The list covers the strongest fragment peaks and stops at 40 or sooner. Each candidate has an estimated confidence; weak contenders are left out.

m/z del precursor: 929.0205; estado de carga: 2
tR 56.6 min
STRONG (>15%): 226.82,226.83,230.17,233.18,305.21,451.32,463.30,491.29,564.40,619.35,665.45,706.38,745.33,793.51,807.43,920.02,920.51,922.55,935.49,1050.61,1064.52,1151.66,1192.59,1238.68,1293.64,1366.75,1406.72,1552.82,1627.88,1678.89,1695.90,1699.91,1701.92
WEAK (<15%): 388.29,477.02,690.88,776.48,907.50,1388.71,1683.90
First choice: (tmtpro)-WQSTQEQTLK(tmtpro)
Certainty: confident, 99%
Competing matches: none in contention
Elemental formula: C70[13C]14H135N17[15N]4O25
Monoisotopic mass: 1856.0289 Da
Matched intensity: 62%
Bond coverage: 9 of 9
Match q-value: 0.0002
Protein match: Putative glycosyltransferase (Bd1868, Q6MLY5)
Residues: 369-378
Organism: Bdellovibrio bacteriovorus
Residues the ladder does not order: none
Matched peaks: 305.21 [whole tag], 451.32 [y1], 463.30 [a1], 491.29 [b1], 564.40 [y2], 619.35 [b2], 665.45 [y3], 706.38 [b3], 776.48 [y4-17], 793.51 [y4], 807.43 [b4], 907.50 [a5], 920.02 [parent-18^2], 920.51 [parent-17^2], 922.55 [y5], 935.49 [b5], 1050.61 [y6], 1064.52 [b6], 1151.66 [y7], 1192.59 [b7], 1238.68 [y8], 1293.64 [b8], 1366.75 [y9], 1388.71 [b9-18], 1406.72 [b9]

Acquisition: Sample source (organism): Bdellovibrio bacteriovorus HD100. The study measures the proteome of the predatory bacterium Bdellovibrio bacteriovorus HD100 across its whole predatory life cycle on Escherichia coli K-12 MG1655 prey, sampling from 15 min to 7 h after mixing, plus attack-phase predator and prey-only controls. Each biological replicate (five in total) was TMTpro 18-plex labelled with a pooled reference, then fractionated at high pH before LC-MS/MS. Conditions of this sample: strain: HD100 and K-12 MG1655; material: cell pellet; genotype: wild type; medium: Ca/HEPES buffer. The protease used was trypsin. For these measurements the instrument was Orbitrap Fusion Lumos.